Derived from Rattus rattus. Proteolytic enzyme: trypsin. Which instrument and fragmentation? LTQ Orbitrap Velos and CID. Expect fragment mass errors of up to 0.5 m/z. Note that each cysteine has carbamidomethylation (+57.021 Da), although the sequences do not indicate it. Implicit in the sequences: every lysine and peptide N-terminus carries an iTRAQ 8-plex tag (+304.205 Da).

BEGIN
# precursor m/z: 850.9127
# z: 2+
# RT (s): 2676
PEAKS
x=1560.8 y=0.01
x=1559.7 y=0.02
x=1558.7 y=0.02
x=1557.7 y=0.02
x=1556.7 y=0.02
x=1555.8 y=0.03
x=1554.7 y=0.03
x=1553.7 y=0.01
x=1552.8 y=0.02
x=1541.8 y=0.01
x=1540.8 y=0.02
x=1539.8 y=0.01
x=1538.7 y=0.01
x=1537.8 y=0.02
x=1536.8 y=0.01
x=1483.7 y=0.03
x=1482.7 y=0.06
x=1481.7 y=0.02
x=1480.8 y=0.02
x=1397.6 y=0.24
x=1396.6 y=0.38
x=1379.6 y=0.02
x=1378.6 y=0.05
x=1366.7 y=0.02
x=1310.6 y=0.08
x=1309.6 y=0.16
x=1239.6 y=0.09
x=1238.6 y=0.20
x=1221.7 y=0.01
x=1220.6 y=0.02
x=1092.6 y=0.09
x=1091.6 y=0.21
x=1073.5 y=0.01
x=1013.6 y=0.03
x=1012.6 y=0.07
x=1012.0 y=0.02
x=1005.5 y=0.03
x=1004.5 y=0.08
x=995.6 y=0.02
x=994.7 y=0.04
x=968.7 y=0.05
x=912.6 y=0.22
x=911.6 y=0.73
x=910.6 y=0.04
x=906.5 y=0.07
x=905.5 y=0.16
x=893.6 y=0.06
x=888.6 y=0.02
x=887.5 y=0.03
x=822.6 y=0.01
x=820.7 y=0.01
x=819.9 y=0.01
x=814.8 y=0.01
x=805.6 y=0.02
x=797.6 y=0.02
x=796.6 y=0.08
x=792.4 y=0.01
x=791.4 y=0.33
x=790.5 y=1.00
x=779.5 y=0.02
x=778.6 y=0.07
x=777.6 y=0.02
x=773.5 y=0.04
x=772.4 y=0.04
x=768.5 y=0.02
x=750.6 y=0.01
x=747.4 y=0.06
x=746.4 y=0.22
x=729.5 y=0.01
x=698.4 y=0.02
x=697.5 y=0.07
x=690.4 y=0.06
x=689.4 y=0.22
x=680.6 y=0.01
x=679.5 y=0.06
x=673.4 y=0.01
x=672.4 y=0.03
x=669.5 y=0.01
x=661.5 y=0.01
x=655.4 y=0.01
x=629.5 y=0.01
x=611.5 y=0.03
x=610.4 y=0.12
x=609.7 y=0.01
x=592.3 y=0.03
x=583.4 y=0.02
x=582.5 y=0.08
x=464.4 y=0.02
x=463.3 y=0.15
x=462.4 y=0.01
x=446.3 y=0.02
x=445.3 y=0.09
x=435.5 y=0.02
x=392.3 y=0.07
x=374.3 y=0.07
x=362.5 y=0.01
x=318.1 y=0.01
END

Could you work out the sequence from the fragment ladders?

For the precursor at m/z 850.9127 in charge state 2+, the neutral mass is 1699.811 Da.

Beginning at water plus a proton (19.018), read the y ions from the C-terminus:
y 592.3: +573.3 = an unresolved gap
y 689.4: +97.1 = P
y 790.5: +101.1 = T
y 905.5: +115.0 = D
y 1004.5: +99.0 = V
y 1091.6: +87.1 = S
y 1238.6: +147.0 = F
y 1309.6: +71.0 = A
Last y ion to MH+: 391.2 = S with the terminal +304.21

Starting from a proton (1.007), the b series reads from the N-terminus:
b1 392.3: +391.3 = S with the terminal +304.21
b3 610.4: +218.1 = a gap consistent with A + F, or A + M(+15.99), or M + S
b4 697.5: +87.1 = S
b5 796.6: +99.1 = V
b6 911.6: +115.0 = D
b7 1012.6: +101.0 = T

These steps get as far as SAFSVDTP[573.3 Da], leaving the gaps open.

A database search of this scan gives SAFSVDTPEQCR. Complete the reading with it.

573.3 Da is EQC[+57.0215]R, whose residues add up to 573.233.
Calculated mass 1699.814 Da; observed 1699.811 Da.

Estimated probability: 0.99
Fragment assignments: {"392.3": "b1", "435.5": "a2", "445.3": "b2-H2O", "463.3": "y3 or b2", "582.5": "a3", "592.3": "y4", "610.4": "b3", "611.5": "b3 iso1", "672.4": "y5-NH3", "673.4": "y5-NH3 iso1", "679.5": "b4-H2O", "680.6": "b4-H2O iso1", "689.4": "y5", "690.4": "y5 iso1", "697.5": "b4", "698.4": "b4 iso1", "768.5": "a5", "772.4": "y6-H2O", "773.5": "y6-NH3", "778.6": "b5-H2O", "790.5": "y6", "791.4": "y6 iso1", "796.6": "b5", "797.6": "b5 iso1", "887.5": "y7-H2O", "888.6": "y7-H2O iso1", "893.6": "b6-H2O", "905.5": "y7", "906.5": "y7 iso1", "911.6": "b6", "912.6": "b6 iso1", "994.7": "b7-H2O", "995.6": "b7-H2O iso1", "1004.5": "y8", "1005.5": "y8 iso1", "1012.6": "b7", "1013.6": "b7 iso1", "1091.6": "y9", "1092.6": "y9 iso1", "1238.6": "y10", "1239.6": "y10 iso1", "1309.6": "y11", "1310.6": "y11 iso1"}